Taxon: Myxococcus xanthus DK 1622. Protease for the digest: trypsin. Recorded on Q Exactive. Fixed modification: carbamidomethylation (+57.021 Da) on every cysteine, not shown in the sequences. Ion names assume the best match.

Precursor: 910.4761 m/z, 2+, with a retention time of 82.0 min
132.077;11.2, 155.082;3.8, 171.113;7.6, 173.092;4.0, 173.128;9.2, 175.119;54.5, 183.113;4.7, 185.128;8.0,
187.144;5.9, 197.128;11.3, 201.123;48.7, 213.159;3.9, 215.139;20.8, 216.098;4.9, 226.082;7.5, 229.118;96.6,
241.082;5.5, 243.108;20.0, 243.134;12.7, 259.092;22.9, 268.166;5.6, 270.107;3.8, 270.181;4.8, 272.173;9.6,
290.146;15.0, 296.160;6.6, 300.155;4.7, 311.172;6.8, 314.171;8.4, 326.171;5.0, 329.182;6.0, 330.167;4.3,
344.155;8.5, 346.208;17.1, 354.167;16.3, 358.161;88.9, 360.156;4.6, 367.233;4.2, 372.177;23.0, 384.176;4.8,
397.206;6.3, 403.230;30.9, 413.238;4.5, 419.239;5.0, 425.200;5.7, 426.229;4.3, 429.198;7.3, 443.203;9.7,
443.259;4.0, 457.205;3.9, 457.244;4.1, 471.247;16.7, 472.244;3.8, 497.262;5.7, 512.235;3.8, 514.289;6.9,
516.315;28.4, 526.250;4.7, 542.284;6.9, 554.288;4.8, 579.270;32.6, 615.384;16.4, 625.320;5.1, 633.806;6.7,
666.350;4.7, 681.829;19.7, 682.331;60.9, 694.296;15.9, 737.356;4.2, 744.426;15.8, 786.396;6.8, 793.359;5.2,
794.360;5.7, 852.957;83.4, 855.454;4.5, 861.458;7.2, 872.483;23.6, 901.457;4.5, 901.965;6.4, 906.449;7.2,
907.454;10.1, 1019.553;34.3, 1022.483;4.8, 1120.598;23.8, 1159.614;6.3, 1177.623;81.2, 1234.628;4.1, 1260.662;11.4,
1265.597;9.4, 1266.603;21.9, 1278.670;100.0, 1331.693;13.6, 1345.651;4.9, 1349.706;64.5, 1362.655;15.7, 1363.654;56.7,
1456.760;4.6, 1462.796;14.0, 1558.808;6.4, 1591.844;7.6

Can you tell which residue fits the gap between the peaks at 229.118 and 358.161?
That is a gap of 129.043, so it matches glutamate (E) (residue mass 129.043).

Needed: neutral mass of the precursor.
That works out to 1818.938 Da: (m/z − 1.00728) × 2.

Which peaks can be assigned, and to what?
mz,ion
175.119,y1
290.146,y2
403.230,y3
516.315,y4
615.384,y5
744.426,y6
872.483,y7
1019.553,y8
1120.598,y9
1177.623,y10
1278.670,y11
1349.706,y12
1462.796,y13
1591.844,y14
229.118,b2
358.161,b3
471.247,b4
542.284,b5
855.454,y7-NH3
1159.614,y10-H2O
1260.662,y11-H2O
1331.693,y12-H2O
666.350,y12-H2O^2+
625.320,b6-H2O
201.123,a2
330.167,a3
514.289,a5
901.965,precursor-NH3^2+
155.082,int(AT-H2O)
173.092,int(AT)
185.128,int(LA)
213.159,int(VI)
215.139,int(EL-CO)
241.082,int(EE-H2O)
243.134,int(EL)
259.092,int(EE)
296.160,int(ELA-H2O)
314.171,int(ELA)
354.167,int(EEL-H2O)
372.177,int(EEL)

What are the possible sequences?
VEELATGTFQEVILDR, probability 99%

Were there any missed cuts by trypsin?
Zero missed sites.

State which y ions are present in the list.
y1, y2, y3, y4, y5, y6, y7, y8, y9, y10, y11, y12, y13 and y14.

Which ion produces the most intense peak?
That peak, m/z 1278.670, is y11: the last 11 residues (TGTFQEVILDR), charge 1+.

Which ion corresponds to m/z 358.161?
The identity of the m/z 358.161 peak is b3: the first 3 residues (VEE), charge 1+.